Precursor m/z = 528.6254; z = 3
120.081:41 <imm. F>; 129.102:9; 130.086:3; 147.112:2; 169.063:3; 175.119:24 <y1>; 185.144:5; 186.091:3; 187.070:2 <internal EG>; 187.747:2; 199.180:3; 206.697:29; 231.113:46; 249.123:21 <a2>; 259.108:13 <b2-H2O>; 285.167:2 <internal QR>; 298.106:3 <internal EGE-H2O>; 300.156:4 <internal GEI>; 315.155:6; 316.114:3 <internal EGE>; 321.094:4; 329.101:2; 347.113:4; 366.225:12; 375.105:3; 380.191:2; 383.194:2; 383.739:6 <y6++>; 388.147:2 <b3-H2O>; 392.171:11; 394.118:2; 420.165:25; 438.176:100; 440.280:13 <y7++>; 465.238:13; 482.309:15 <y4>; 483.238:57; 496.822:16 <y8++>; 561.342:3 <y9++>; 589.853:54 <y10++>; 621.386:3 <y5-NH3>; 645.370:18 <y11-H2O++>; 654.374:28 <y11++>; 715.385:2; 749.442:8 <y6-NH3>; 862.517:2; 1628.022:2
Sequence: EFEGEIIQRPPLR
Confidence: confident
PTMs: none | Elemental formula: C71H114N20O21 | Error: +4.8 ppm | Share of listed intensity explained: 44% | Bonds covered: 8 of 12 | Source protein: Probable tRNA pseudouridine synthase B (truB, Q7LWY0) | Position in protein: 131-143 | Species: Pyrococcus furiosus | Order not shown by the fragments: E1-F2, Q8-R9, P10-L12

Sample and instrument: The sample was sourced from Pyrococcus furiosus. Conditions of this sample: material: His-tag affinity eluate from cell lysate; genotype: His-tagged rpoD (RNA polymerase subunit D); treatment: pulldown bait: His-tagged RNA polymerase; time: 12 hours growth; medium: half-strength SME with yeast extract, peptone, pyruvate; setting: 95 °C, anaerobic. Digest: trypsin. The measurements were made on Q Exactive HF.